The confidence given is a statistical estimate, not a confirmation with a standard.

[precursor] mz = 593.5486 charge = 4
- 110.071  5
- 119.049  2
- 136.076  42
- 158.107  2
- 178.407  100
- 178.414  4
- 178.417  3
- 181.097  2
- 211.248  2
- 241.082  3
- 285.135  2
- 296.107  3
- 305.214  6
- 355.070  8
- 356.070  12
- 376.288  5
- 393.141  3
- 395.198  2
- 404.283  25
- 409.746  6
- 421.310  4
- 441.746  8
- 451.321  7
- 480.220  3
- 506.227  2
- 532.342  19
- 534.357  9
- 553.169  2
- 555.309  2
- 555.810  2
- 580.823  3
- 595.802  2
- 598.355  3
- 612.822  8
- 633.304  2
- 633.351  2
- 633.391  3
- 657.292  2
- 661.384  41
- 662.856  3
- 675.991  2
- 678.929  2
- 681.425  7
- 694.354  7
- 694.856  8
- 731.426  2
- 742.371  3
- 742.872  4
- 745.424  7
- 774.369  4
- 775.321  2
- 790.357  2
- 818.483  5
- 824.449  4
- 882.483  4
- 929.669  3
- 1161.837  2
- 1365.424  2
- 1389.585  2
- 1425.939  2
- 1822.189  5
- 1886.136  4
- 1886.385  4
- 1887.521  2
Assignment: (tmtpro)-VQEYC(cam)YDNIHFM(ox)K(tmtpro) - secure
Formula: C94[13C]14H161N21[15N]4O30S2
Theoretical neutral mass: 2370.1634 Da
Matched intensity: 58%
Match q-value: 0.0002
Species: Homo sapiens
Observed mass: 2370.165 Da
Annotation: y1 at 451.321, y2 at 598.355, y3 at 745.424, y4 at 882.483, y4(2+) at 441.746, y6(2+) at 555.309, y7(2+) at 612.822, y8(2+) at 694.354, y9(2+) at 774.369, b1 at 404.283, b2 at 532.342, b3 at 661.384, b4 at 824.449, y2-CH4SO at 534.357, y3-CH4SO at 681.425, y4-CH4SO at 818.483, y4-CH4SO(2+) at 409.746, y7-CH4SO(2+) at 580.823, y9-CH4SO(2+) at 742.371, a1 at 376.288, a3 at 633.391, int. HF at 285.135, int. YDN at 393.141, int. DNIH at 480.220, int. YDNI at 506.227, int. C(cam)YDN at 553.169, imm. H at 110.071, imm. Y at 136.076, intact tag at 305.214, y6(2+)+i at 555.810, y8(2+)+i at 694.856, y9-CH4SO(2+)+i at 742.872

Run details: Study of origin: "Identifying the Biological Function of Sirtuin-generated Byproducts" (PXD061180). Source organism: Homo sapiens. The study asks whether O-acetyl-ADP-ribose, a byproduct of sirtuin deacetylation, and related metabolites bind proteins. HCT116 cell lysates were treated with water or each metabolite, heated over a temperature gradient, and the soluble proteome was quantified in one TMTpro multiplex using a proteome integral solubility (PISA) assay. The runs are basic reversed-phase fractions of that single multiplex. Experimental condition: strain: HCT116; material: cell lysate; extract: soluble fraction after 48-58 °C heat gradient; multiplexed treatments: water control, O-acetyl-ADP-ribose, ADP-ribose, nicotinamide, NAD, AMP (1 mM each). Digestion enzyme: trypsin. Spectra from Orbitrap Fusion Lumos, fragmentation method HCD.